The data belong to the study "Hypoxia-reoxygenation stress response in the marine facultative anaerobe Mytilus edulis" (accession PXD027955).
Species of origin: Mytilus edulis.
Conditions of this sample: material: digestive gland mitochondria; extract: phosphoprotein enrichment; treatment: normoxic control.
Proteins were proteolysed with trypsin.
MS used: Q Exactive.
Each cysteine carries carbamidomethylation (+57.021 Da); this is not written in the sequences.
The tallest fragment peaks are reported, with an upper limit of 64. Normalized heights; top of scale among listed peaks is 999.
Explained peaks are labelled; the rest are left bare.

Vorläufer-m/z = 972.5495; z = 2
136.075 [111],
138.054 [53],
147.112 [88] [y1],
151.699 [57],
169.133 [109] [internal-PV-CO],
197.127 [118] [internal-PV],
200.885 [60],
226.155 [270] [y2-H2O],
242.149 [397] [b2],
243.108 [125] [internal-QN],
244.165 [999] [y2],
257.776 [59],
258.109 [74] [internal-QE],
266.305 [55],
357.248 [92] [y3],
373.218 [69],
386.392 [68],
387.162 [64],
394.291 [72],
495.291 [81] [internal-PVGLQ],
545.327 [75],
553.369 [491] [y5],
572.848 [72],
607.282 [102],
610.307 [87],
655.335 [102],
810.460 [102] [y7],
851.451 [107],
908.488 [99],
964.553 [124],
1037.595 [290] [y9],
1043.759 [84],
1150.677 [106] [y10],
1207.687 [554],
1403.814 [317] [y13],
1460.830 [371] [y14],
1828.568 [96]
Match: IQNQGPVGLQVQEPVIPK [0.99]
Mods: none
Formula: C87H146N24O26
Calculated monoisotopic mass: 1943.0840 Da
Backbone bonds with an ion: 10 of 17
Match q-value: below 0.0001
From protein: Uncharacterized protein (MEDL_8037, A0A8S3Q7S3)
Taxon: Mytilus edulis
Neutral mass: 1943.084 Da
Order not fixed by the main ion series: I1-Q2, N3-Q4, P6-G8, Q10-V11, Q12-E13, P14-V15